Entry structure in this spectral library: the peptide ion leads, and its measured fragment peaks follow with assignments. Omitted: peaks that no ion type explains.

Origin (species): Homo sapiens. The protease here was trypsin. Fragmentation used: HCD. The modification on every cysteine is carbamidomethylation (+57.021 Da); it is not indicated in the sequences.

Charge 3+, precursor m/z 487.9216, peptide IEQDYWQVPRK
#1 [400.267:1.000] y3+
#2 [215.139:0.887] a2+
#3 [627.394:0.885] y5+
#4 [813.471:0.640] y6+
#5 [499.335:0.579] y4+
#6 [243.134:0.557] b2+
#7 [159.092:0.463] W immonium
#8 [136.076:0.389] Y immonium
#9 [976.535:0.352] y7+
#10 [200.139:0.277] int(QV-CO)
#11 [601.806:0.248] y9-NH3++
#12 [1091.564:0.237] y8+
#13 [102.055:0.217] E immonium
#14 [244.093:0.212] int(QD)
#15 [101.071:0.209] Q immonium
#16 [129.102:0.197] y1-H2O+
#17 [601.311:0.173] y9-H2O++
#18 [147.113:0.140] y1+
#19 [383.240:0.098] y3-NH3+
#20 [228.134:0.092] int(QV)
#21 [197.129:0.083] int(VP)
#22 [225.124:0.081] b2-H2O+
#23 [254.162:0.081] int(PR)
#24 [407.156:0.079] int(QDY)
#25 [674.837:0.076] y10++
#26 [665.830:0.072] y10-H2O++
#27 [303.214:0.068] y2+
Estimated confidence: near certain, 99%